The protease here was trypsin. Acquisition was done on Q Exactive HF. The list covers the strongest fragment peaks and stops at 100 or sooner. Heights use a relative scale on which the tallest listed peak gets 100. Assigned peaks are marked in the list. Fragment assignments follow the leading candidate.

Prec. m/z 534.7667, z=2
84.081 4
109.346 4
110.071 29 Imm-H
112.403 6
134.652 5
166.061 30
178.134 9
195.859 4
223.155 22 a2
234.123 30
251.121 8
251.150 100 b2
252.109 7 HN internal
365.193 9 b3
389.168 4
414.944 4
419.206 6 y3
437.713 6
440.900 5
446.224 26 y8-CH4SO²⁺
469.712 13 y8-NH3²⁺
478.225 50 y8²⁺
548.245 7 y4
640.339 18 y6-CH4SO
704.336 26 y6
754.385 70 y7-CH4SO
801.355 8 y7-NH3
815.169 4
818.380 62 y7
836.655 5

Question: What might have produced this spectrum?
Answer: LHNGVEM(ox)PR
Probability correct: 99%
Other contenders: none found

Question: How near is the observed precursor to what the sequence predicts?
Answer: The m/z calculates to 534.7664, so the error is +0.6 ppm.

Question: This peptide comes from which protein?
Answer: Glyoxal/methylglyoxal reductase (BATR1942_14645, A0ABM5M157), residues 11 to 19.

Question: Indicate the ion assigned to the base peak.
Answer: What appears at m/z 251.150 is b2, namely the first 2 residues (LH), charge 1+.

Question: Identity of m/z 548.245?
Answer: The peak at m/z 548.245 is assigned to y4, which represents the last 4 residues (EMPR), charge 1+.